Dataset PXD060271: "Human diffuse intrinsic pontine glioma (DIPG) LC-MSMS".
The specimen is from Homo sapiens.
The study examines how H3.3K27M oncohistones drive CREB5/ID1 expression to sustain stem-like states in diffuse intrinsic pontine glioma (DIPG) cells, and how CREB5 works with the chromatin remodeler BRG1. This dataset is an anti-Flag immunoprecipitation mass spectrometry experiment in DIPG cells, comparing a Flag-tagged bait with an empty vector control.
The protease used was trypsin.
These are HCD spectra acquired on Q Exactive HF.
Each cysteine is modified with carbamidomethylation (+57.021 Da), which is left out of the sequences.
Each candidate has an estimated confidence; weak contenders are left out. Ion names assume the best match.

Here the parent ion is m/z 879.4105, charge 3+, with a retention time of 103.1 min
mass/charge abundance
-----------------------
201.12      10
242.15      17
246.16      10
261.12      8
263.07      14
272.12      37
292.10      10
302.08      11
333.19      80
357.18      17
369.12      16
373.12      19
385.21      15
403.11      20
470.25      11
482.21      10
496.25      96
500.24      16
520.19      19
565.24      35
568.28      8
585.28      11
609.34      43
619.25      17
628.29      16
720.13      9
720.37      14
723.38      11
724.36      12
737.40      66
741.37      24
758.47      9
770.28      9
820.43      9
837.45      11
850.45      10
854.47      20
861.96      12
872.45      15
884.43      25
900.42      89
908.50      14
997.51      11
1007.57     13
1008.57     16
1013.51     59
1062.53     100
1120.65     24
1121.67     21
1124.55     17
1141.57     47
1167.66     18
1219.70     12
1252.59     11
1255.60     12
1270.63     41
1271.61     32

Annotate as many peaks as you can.
246.16 y2+, 333.19 y3+, 496.25 y4+, 609.34 y5+, 737.40 y6+, 900.42 y7+, 1013.51 y8+, 1141.57 y9+, 1270.63 y10+, 272.12 b3+, 385.21 b4+, 500.24 b5+, 628.29 b6+, 741.37 b7+, 854.47 b8+, 720.37 y6-NH3+, 1124.55 y9-NH3+, 1252.59 y10-H2O+, 723.38 b7-H2O+, 724.36 b7-NH3+, 837.45 b8-NH3+, 242.15 int(QL), 263.07 int(DM[+15.9949]), 292.10 int(M[+31.9898]Q), 357.18 int(LDQ)

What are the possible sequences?
GVDLDQLLDM[+15.9949]SYEQLM[+31.9898]QLYSAR
Conf.: high, 90%
Not ruled out: none

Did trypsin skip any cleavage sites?
Zero missed sites.

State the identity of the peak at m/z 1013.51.
What appears at m/z 1013.51 is y8+, namely the last 8 residues (LMQLYSAR), charge 1+.